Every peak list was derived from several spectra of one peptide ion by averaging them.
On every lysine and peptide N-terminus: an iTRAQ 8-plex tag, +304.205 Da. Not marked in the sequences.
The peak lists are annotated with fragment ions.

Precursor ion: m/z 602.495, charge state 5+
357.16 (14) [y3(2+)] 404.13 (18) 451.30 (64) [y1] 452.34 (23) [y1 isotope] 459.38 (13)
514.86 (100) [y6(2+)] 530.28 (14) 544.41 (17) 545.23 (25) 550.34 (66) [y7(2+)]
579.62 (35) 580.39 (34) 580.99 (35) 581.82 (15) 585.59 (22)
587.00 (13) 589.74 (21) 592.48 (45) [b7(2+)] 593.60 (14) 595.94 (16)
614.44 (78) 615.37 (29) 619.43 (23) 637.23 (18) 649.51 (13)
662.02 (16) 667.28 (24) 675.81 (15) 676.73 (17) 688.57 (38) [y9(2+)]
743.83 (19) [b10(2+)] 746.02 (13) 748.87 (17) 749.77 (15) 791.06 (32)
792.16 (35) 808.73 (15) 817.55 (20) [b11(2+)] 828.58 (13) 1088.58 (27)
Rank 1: QYNLDNMMDGFYIAPAFM[Oxidation]DK, 90%
Modified residues: oxidation on M18; Elemental formula: C121[13C]14H202N30[15N]2O39S3; Share of listed intensity explained: 36%; Taxon: Arabidopsis thaliana

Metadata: The sample was sourced from Arabidopsis thaliana. Fragmentation was carried out by CID. Fragments were measured at unit resolution, so match them within 0.5 m/z.